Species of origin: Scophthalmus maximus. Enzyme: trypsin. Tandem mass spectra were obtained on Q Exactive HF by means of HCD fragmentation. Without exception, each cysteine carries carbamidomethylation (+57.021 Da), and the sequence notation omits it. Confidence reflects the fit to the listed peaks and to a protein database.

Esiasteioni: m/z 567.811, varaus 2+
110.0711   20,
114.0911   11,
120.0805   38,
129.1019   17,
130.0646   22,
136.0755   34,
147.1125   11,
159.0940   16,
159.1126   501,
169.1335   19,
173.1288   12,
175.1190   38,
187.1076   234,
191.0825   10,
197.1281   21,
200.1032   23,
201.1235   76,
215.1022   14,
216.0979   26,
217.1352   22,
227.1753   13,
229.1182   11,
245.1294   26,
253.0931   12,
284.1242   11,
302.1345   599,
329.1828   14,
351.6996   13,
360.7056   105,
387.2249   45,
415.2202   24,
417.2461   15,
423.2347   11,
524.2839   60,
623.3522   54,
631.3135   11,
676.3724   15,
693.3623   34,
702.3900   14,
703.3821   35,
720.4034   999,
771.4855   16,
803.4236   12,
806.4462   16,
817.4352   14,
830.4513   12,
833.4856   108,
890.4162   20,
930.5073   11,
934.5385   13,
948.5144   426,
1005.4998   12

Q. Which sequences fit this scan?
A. SVDLPVTTFR (confidence 0.99)

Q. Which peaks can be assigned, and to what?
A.
imm F 120.0805
a2 159.1126
int PV-CO 169.1335
int VT-CO 173.1288
y1 175.1190
b2 187.1076
int PV 197.1281
int VT 201.1235
int VD 215.1022
int DL 229.1182
b3-H2O 284.1242
b3 302.1345
y6-H2O^2 351.6996
y6^2 360.7056
a4 387.2249
b4 415.2202
y7^2 417.2461
y3 423.2347
y4 524.2839
y5 623.3522
y6-H2O 702.3900
y6-NH3 703.3821
y6 720.4034
y7 833.4856
y8-H2O 930.5073
y8 948.5144

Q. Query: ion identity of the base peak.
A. That peak, m/z 720.4034, is y6: the last 6 residues (PVTTFR), charge 1+.

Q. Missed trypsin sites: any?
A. Zero.

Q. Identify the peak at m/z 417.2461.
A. m/z 417.2461 corresponds to y7^2, i.e. the last 7 residues (LPVTTFR), charge 2+.

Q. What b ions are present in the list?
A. b2, b3 and b4.